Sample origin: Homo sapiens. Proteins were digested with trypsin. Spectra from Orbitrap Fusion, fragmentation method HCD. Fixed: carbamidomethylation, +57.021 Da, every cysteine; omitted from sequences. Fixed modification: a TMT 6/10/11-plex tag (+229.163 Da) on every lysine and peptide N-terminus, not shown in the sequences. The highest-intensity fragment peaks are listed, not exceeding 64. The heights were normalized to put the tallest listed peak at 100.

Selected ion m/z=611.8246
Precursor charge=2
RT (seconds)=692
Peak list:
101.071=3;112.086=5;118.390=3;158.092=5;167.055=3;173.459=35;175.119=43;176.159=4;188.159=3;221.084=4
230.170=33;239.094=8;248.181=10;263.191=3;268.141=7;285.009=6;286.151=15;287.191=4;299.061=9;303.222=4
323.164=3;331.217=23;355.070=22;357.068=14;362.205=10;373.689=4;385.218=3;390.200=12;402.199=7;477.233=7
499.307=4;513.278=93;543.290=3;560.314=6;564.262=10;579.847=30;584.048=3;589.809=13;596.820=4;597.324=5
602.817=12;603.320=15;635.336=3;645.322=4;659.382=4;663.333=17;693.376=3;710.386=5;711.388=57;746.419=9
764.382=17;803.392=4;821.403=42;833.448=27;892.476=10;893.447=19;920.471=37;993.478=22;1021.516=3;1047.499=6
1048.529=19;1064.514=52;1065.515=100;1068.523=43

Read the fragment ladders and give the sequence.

The precursor at m/z 611.8246 with charge 2+ has a neutral mass of 1221.635 Da.

The y ions, taken from the C-terminus, build up from water plus a proton (19.018):
y1 175.119: +156.101 = R
y(n) 560.314: +385.195 = a gap, not read here
y(n) 659.382: +99.068 = V
y(n) 746.419: +87.037 = S
y(n) 833.448: +87.029 = S
Spacing between the final y ion and MH+: 389.19 = C(+57.02) with the terminal +229.16

Starting from a proton (1.007), the b series reads from the N-terminus:
b1 390.200: +389.193 = C(+57.02) with the terminal +229.16
b2 477.233: +87.033 = S
b3 564.262: +87.029 = S
b4 663.333: +99.071 = V
b5 764.382: +101.049 = T
b6 821.403: +57.021 = G
b7 920.471: +99.068 = V
b8 1048.529: +128.058 = Q
Last b ion to MH+ minus water: 156.10 = R

CSSVTGVQR, calculated mass 1221.634 Da, is the peptide that was matched.

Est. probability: 0.99
Annotated peaks: Imm-Q at 101.07; Imm-R-NH3 at 112.09; y1-NH3 at 158.09; y1 at 175.12; tag ion at 230.17; y2-NH3 at 286.15; a1 at 362.21; y3-NH3 at 385.22; b1 at 390.20; b2 at 477.23; y5-NH3 at 543.29; y5 at 560.31; b3 at 564.26; prec-H2O++ at 602.82; prec-H2O++ 13C at 603.32; a4 at 635.34; b4-H2O at 645.32; y6 at 659.38; b4 at 663.33; y7 at 746.42; b5 at 764.38; b6-H2O at 803.39; b6 at 821.40; y8 at 833.45; a7 at 892.48; b7 at 920.47; b8 at 1048.53